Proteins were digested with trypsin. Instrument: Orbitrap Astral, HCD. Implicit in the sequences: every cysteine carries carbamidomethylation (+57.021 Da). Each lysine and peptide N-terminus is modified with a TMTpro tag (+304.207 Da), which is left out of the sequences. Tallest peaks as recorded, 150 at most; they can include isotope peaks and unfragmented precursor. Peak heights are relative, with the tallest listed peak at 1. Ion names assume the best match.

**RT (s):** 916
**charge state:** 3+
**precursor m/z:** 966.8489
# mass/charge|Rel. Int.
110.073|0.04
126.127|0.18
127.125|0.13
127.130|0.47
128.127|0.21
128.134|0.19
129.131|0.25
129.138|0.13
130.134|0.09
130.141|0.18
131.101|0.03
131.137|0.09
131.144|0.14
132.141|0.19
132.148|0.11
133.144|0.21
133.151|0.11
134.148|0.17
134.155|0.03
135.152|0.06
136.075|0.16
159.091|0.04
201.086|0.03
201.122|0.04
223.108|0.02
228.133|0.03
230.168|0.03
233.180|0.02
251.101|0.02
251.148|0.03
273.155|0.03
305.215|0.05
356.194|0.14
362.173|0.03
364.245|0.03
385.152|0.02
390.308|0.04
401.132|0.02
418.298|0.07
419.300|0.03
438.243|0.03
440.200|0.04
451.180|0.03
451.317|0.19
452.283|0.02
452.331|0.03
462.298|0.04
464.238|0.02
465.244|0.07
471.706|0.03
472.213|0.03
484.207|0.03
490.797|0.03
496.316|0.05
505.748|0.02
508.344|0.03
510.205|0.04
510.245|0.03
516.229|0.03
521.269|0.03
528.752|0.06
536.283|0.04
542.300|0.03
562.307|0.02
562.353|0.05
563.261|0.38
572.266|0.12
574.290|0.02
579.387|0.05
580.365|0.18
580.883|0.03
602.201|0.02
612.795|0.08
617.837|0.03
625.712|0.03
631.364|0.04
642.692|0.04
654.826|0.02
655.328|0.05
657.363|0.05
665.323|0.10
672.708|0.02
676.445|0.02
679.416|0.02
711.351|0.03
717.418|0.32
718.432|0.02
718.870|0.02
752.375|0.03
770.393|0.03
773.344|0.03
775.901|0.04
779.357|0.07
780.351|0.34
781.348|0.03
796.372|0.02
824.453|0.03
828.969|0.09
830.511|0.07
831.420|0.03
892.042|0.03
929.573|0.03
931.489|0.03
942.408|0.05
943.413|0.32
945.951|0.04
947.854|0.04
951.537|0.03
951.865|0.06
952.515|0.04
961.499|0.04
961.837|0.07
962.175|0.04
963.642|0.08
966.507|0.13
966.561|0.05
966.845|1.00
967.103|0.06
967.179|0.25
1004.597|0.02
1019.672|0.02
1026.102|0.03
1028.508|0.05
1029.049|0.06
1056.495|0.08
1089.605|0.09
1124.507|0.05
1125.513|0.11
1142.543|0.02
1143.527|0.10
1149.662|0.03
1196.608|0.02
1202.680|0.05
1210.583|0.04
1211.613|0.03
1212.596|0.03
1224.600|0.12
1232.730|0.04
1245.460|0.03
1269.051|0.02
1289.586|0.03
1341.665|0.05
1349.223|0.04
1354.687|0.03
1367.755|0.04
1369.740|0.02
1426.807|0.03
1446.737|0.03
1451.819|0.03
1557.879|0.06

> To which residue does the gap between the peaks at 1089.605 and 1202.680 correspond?
Gap of 113.075 observed, consistent with residue mass 113.084 for leucine or isoleucine (L/I).

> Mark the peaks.
y1 (451.317) | y2 (580.365) | y3 (717.418) | y4 (830.511) | y5 (929.573) | y6 (1089.605) | y7 (1202.680) | y10 (1557.879) | y11²⁺ (828.969) | b1 (465.244) | b2 (536.283) | b3 (665.323) | b4 (780.351) | b5 (943.413) | b6 (1056.495) | b7 (1143.527) | b9 (1341.665) | b18²⁺ (1224.600) | y2-H2O (562.353) | y8-NH3²⁺ (657.363) | b7-H2O (1125.513) | a6 (1028.508) | parent³⁺ (966.845) | int. AE (201.086) | int. LS (201.122) | int. LN (228.133) | int. LH (251.148) | int. LNQ (356.194) | int. CVLH (510.245) | imm. H (110.073) | imm. Y (136.075) | cleaved tag (305.215) | reporter (126.127) | reporter (127.125) | reporter (127.130) | reporter (128.127) | reporter (128.134) | reporter (129.131) | reporter (129.138) | reporter (130.134) | reporter (130.141) | reporter (131.137) | reporter (131.144) | reporter (132.141) | reporter (132.148) | reporter (133.144) | reporter (133.151) | reporter (134.148) | reporter (134.155) | reporter (135.152) | b4+i (781.348) | parent³⁺+i (967.179)

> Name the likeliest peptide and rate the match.
CAEDYLSVVLNQLCVLHEK (99%)

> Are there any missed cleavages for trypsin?
Missed sites: 0.

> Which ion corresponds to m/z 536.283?
Ion b2 is the peak at m/z 536.283: the first 2 residues (CA), charge 1+.